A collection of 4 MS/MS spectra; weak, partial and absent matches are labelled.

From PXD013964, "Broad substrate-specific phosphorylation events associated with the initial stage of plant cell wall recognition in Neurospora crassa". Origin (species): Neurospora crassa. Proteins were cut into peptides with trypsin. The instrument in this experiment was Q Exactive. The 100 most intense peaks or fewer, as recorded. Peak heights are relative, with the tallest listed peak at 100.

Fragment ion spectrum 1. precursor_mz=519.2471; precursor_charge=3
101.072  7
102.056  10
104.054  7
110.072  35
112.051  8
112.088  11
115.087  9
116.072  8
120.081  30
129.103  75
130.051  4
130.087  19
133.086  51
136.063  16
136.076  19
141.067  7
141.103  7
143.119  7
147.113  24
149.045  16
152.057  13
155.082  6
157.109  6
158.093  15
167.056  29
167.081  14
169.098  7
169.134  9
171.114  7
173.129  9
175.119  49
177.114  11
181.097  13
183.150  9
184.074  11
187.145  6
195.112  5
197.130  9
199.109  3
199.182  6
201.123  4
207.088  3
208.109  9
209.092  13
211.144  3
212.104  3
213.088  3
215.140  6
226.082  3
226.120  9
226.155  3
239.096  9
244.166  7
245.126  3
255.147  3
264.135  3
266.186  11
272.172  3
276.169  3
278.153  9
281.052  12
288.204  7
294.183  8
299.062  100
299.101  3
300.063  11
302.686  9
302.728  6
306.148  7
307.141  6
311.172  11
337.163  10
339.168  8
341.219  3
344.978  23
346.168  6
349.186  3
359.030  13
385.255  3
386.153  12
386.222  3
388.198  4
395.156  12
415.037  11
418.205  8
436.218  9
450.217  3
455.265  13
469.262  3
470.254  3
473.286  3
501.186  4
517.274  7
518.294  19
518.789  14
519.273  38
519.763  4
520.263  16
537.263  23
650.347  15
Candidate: RSSHGTT(ph)VITSSSR (0.30) or RSSHGT(ph)TVITSSSR (0.20) or RSS(ph)HGTTVITSSSR (0.20) or RS(ph)SHGTTVITSSSR (0.15)
From protein: Transport protein USO1 (NCU03578, Q1K4S8)
Position in protein: 2376-2389
Protein's organism: Neurospora crassa
Annotated peaks for the leading candidate: 110.07 is Imm-H | 112.09 is Imm-R-NH3 | 157.11 is y(1)-H2O | 158.09 is y(1)-NH3 | 175.12 is y(1) | 245.13 is y(2)-NH3 | 349.19 is y(3) | 395.16 is b(7)-H2O++ | 418.21 is y(4)-H2O | 436.22 is y(4) | 450.22 is b(4)-H2O | 537.26 is y(5) | 650.35 is y(6)

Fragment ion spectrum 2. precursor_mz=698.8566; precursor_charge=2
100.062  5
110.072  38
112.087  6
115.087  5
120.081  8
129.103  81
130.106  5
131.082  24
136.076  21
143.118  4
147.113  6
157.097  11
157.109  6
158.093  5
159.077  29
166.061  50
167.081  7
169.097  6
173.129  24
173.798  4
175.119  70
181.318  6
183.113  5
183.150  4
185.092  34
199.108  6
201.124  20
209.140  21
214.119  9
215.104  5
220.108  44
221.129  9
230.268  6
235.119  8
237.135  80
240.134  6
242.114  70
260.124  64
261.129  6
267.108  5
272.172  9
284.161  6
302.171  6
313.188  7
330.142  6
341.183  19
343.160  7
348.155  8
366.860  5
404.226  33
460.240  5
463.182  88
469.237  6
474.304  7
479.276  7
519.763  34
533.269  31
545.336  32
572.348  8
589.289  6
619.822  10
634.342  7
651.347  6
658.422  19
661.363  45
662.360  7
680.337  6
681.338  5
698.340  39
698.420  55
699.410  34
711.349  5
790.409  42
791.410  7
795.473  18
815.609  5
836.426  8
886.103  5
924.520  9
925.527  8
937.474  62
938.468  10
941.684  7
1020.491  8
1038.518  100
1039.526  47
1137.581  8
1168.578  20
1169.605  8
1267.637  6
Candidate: SATVTFEKESAAR (0.99)
From protein: RNA-binding protein Vip1 (NCU05488, Q7S6V1)
Position in protein: 41-53
Protein's organism: Neurospora crassa
Order not fixed by the main ion series: S1-A2, S10-A12
Annotated peaks: 112.09 is Imm-R-NH3 | 120.08 is Imm-F | 131.08 is a(2) | 157.11 is y(1)-H2O | 158.09 is y(1)-NH3 | 159.08 is b(2) | 173.13 is TV-CO internal | 175.12 is y(1) | 183.11 is TV-H2O internal | 201.12 is TV internal | 242.11 is b(3)-H2O | 260.12 is b(3) | 261.13 is b(3) isotope | 284.16 is TVT-H2O internal | 302.17 is TVT internal | 341.18 is b(4)-H2O | 404.23 is y(4) | 460.24 is b(5) | 469.24 is y(8)++ | 519.76 is y(9)++ | 533.27 is y(5) | 589.29 is b(6)-H2O | 619.82 is y(11)++ | 661.36 is y(6) | 790.41 is y(7) | 791.41 is y(7) isotope | 937.47 is y(8) | 1038.52 is y(9) | 1039.53 is y(9) isotope | 1137.58 is y(10)

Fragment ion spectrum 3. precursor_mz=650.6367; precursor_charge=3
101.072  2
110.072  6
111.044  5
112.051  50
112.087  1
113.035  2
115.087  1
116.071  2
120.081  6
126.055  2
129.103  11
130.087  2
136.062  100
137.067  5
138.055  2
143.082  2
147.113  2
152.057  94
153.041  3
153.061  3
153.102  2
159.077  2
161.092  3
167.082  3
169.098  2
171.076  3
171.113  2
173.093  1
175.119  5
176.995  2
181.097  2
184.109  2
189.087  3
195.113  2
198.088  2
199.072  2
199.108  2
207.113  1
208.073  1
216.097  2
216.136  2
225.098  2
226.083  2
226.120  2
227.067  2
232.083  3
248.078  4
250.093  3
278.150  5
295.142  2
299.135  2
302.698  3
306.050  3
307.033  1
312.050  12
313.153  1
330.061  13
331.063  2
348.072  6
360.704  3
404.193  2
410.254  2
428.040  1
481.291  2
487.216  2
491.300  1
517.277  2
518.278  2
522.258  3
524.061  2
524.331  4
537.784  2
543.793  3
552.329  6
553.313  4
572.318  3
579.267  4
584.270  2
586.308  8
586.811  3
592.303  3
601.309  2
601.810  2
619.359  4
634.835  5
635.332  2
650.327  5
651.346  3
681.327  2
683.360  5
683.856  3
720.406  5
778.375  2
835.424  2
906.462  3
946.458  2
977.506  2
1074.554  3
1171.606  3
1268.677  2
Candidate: TSTNT(ph)PPPPAADTGASTRK (0.70) or TST(ph)NTPPPPAADTGASTRK (0.10)
From protein: Maintenance of telomere capping protein 1 (NCU02899, Q7SHK5)
Position in protein: 86-104
Protein's organism: Neurospora crassa
Annotated peaks for the leading candidate: 112.09 is Imm-R-NH3 | 129.10 is y(1)-H2O | 130.09 is y(1)-NH3 | 147.11 is y(1) | 161.09 is a(2) | 171.08 is b(2)-H2O | 189.09 is b(2) | 360.70 is y(7)++ | 487.22 is b(5)-H3PO4 | 491.30 is y(4) | 537.78 is y(11)++ | 584.27 is b(6)-H3PO4 | 586.31 is y(12)++ | 586.81 is y(12)++ isotope | 619.36 is y(6) | 634.84 is y(13)++ | 635.33 is y(13)++ isotope | 681.33 is b(7)-H3PO4 | 683.36 is y(14)++ | 683.86 is y(14)++ isotope | 720.41 is y(7) | 778.38 is b(8)-H3PO4 | 835.42 is y(8) | 906.46 is y(9) | 946.46 is b(10)-H3PO4 | 977.51 is y(10) | 1074.55 is y(11) | 1171.61 is y(12) | 1268.68 is y(13)

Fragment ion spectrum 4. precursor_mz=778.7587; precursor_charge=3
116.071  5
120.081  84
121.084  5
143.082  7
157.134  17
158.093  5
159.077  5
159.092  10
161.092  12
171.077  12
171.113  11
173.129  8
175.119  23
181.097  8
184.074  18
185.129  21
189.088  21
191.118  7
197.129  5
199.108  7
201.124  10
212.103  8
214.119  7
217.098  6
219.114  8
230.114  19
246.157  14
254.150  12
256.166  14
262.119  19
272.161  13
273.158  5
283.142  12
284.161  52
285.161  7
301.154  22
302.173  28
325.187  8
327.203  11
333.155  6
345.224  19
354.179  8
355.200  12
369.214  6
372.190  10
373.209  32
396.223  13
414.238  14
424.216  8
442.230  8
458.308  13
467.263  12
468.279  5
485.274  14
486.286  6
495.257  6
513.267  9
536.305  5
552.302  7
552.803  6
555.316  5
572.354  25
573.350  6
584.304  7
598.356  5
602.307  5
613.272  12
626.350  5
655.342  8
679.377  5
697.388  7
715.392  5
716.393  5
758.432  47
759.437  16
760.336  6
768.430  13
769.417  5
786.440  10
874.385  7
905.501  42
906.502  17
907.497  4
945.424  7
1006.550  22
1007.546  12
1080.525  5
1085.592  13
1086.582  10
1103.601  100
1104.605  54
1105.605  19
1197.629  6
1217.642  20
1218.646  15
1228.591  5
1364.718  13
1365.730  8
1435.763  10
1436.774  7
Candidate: TSLAISAAAIAFNPTFWNIVAR (0.99)
From protein: Phosphatidyl-N-methylethanolamine N-methyltransferase (chol-2, Q7S5W9)
Position in protein: 20-41
Protein's organism: Neurospora crassa
Order not fixed by the main ion series: T1-S2, S6-A8
Annotated peaks: 120.08 is Imm-F | 121.08 is Imm-F isotope | 143.08 is AA internal | 157.13 is LA-CO internal | 158.09 is y(1)-NH3 | 159.08 is SA internal | 159.09 is Imm-W | 161.09 is a(2) | 171.08 is b(2)-H2O | 171.11 is VA internal | 173.13 is SL-CO internal | 175.12 is y(1) | 181.10 is PT-H2O internal | 185.13 is LA internal | 189.09 is b(2) | 191.12 is AF-CO internal | 199.11 is PT internal | 201.12 is SL internal | 212.10 is NP internal | 214.12 is AAA internal | 219.11 is AF internal | 230.11 is SAA internal | 246.16 is y(2) | 254.15 is SLA-H2O internal | 256.17 is AAI internal | 262.12 is FN internal | 272.16 is SLA internal | 284.16 is b(3)-H2O | 301.15 is SAAA internal | 302.17 is b(3) | 327.20 is NIV internal | 333.16 is AFN internal | 345.22 is y(3) | 355.20 is b(4)-H2O | 373.21 is b(4) | 458.31 is y(4) | 468.28 is b(5)-H2O | 486.29 is b(5) | 495.26 is y(8)-NH3++ | 552.30 is y(9)++ | 552.80 is y(9)++ isotope | 555.32 is b(6)-H2O | 572.35 is y(5) | 626.35 is b(7)-H2O | 697.39 is b(8)-H2O | 715.39 is b(8) | 716.39 is b(8) isotope | 758.43 is y(6) | 759.44 is y(6) isotope | 768.43 is b(9)-H2O | 786.44 is b(9) | 905.50 is y(7) | 906.50 is y(7) isotope | 1006.55 is y(8) | 1007.55 is y(8) isotope | 1085.59 is y(9)-H2O | 1086.58 is y(9)-NH3 | 1103.60 is y(9) | 1104.61 is y(9) isotope | 1105.61 is y(9) 2nd isotope | 1217.64 is y(10) | 1218.65 is y(10) isotope | 1364.72 is y(11) | 1365.73 is y(11) isotope | 1435.76 is y(12) | 1436.77 is y(12) isotope